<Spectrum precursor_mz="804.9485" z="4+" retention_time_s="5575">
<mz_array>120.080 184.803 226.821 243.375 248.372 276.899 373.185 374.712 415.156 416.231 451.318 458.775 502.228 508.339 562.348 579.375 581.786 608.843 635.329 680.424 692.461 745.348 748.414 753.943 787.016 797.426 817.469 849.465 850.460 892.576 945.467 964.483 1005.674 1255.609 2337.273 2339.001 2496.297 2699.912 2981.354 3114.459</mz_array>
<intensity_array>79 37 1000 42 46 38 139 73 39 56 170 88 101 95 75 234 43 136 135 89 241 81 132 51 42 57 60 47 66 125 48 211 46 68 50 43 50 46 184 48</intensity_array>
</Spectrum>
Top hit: [TMTpro]-DNTLTDFSGLGTLAPFQEISIIQK[TMTpro]
Reliability: high
Could also be: -
Cleavages seen: 10 of 23
Taxon: Bdellovibrio bacteriovorus
Order not shown by the fragments: D1-T3, F7-G9, L10-A14, P15-I19, S20-I21
Peak labels: imm F = 120.080; int PFQ = 373.185; y(1) = 451.318; int PFQE = 502.228; y(2)-17 = 562.348; y(2) = 579.375; b(3) = 635.329; y(3) = 692.461; b(4) = 748.414; y(10)(2+) = 753.943; b(5) = 849.465; y(5) = 892.576; b(6) = 964.483; b(9) = 1255.609

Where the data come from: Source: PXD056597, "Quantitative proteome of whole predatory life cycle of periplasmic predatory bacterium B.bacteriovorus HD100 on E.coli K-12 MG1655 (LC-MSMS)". Species sampled: Bdellovibrio bacteriovorus HD100. The sample: strain: HD100 and K-12 MG1655; material: cell pellet; genotype: wild type; medium: Ca/HEPES buffer. Digestion was done with trypsin. Which instrument? Orbitrap Fusion Lumos.